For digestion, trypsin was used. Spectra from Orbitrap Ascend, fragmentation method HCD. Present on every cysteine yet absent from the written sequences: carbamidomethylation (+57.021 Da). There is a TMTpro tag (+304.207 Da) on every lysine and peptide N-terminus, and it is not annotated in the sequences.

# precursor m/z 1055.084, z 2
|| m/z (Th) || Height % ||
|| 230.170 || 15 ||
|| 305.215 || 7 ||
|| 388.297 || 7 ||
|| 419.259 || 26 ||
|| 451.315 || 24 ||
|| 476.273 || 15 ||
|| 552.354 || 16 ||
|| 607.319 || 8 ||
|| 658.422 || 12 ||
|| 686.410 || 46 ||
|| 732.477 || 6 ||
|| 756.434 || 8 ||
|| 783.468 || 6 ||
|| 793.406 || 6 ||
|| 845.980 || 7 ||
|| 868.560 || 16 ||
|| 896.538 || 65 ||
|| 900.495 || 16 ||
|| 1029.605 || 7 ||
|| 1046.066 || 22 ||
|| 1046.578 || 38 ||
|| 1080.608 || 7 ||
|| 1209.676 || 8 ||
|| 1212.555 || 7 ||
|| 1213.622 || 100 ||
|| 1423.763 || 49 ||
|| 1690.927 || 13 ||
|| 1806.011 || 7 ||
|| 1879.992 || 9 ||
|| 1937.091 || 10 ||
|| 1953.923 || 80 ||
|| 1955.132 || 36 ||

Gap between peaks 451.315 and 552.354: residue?
Delta = 101.039; match: threonine (T) (residue mass 101.048).

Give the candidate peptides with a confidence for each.
NGPLPIPSEGSGFTK, very high

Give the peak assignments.
419.259 is b1; 451.315 is y1; 476.273 is b2; 552.354 is y2; 607.319 is y9^2; 686.410 is b4; 783.468 is b5; 845.980 is y14^2; 896.538 is b6; 900.495 is y6; 1046.066 is parent-H2O^2; 1046.578 is parent-NH3^2; 1080.608 is b8; 1209.676 is b9; 1213.622 is y9; 1423.763 is y11; 1690.927 is y14

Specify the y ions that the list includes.
y1, y2, y6, y9, y11 and y14.

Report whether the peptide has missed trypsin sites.
None present.

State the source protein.
Proteasome adapter and scaffold protein ECM29 (ECPAS, Q5VYK3, Homo sapiens), residues 823 to 837.

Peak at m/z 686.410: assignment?
The ion observed at m/z 686.410 is b4. It represents the first 4 residues (NGPL), charge 1+.